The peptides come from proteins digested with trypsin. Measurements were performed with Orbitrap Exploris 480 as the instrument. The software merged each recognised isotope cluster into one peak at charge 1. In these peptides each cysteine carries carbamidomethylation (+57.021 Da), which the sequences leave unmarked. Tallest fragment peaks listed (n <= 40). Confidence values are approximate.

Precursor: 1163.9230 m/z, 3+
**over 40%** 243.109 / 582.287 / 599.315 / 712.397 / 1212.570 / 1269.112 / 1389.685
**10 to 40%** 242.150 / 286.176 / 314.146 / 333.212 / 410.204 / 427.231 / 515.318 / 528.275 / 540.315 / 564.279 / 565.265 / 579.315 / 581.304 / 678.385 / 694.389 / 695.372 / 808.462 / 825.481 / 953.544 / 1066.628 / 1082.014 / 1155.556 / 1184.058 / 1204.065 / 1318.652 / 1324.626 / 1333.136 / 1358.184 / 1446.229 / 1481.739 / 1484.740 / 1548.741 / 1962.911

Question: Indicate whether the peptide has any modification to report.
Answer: Yes, namely oxidation on M27.

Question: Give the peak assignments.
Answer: y3 +SVK 333.212 | y5 +M[Oxidation]V 579.315 | y6 +V 678.385 | y11 1318.652 | y13 +TE 1548.741 | y16 +NNW 1962.911 | y18^2 +TV 1082.014 | y19^2 +F 1155.556 | y20^2 +G 1184.058 | y21^2 +G 1212.570 | y22^2 +L 1269.112 | y23^2 +Q 1333.136 | y24^2 +L 1389.685 | y25^2 +I 1446.229 | y26^2 +A 1481.739 | b3 +TAL 286.176 | b5 +NQ 528.275 | b6 +A 599.315 | b7 +I 712.397 | b8 +L 825.481 | b9 +Q 953.544 | b10 +L 1066.628 | y5-64 515.318 | y13-64 1484.740 | y21-17^2 1204.065 | y23-17^2 1324.626 | b6-18 581.304 | b6-17 582.287 | b7-18 694.389 | b7-17 695.372 | b8-17 808.462 | internal-LQ 242.150 | internal-NQ 243.109 | internal-NQA 314.146 | internal-ALNQ 427.231

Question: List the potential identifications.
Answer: TALNQAILQLGGFTVNNWTEECTHLVM[Oxidation]VSVK
ID confidence: 0.99
Competing matches: -

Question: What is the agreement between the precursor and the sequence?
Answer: Theoretical m/z 1163.9217; mass error +1.1 ppm.